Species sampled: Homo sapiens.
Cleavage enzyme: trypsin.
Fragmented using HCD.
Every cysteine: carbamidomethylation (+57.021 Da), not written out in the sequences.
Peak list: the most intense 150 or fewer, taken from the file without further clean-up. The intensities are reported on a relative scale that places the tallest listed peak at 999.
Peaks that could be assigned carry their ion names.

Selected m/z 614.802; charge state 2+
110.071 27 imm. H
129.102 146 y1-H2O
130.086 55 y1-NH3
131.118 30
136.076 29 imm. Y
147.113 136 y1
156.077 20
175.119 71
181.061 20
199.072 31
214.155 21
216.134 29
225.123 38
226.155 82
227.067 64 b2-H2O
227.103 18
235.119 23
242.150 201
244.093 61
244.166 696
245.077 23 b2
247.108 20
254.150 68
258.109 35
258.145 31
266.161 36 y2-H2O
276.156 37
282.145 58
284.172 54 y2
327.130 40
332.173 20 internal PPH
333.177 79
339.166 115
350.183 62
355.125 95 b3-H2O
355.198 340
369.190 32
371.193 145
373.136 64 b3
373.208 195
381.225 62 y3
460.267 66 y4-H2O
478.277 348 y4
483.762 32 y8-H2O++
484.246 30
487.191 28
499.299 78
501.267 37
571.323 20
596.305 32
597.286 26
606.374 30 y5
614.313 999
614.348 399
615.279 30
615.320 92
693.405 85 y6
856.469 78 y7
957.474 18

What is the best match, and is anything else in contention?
{"EDQYSKPPHK": "99%"}

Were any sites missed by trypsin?
Missed cleavages: none.

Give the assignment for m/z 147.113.
It is y1 at m/z 147.113: the last residue (K), charge 1+.

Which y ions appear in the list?
y1, y2, y3, y4, y5, y6 and y7.